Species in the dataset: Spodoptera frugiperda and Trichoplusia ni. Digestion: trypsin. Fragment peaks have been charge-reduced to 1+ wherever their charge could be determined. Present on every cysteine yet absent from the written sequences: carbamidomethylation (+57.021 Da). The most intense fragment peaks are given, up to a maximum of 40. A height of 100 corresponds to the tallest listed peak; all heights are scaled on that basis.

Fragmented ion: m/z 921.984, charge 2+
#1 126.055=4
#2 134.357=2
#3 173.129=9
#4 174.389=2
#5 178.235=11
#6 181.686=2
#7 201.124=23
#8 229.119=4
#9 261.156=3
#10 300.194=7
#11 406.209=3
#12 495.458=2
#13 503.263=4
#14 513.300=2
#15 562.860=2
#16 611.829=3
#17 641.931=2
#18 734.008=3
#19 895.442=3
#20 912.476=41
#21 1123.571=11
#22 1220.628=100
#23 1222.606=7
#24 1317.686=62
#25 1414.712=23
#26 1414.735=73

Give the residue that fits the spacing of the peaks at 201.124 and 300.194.
The match is valine (V): gap 99.070, residue mass 99.068.

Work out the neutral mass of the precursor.
It is 1841.953 Da, since (m/z − 1.00728) × 2 gives that value.

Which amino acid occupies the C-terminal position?
K = lysine.

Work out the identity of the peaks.
  173.129 a2
  201.124 b2
  229.119 VE internal
  261.156 y2
  300.194 b3
  406.209 PPPN internal
  503.263 PPPPN internal
  895.442 y8-NH3
  912.476 y8
  1123.571 y10
  1220.628 y11
  1317.686 y12
  1414.735 y13

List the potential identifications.
SIVEPPPPNPPLSQENK
Conf.: confident, 99%

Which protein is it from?
Histone-lysine N-methyltransferase 2C-like (LOC113500809, A0A7E5W9Z4, Trichoplusia ni), residues 3241 to 3257.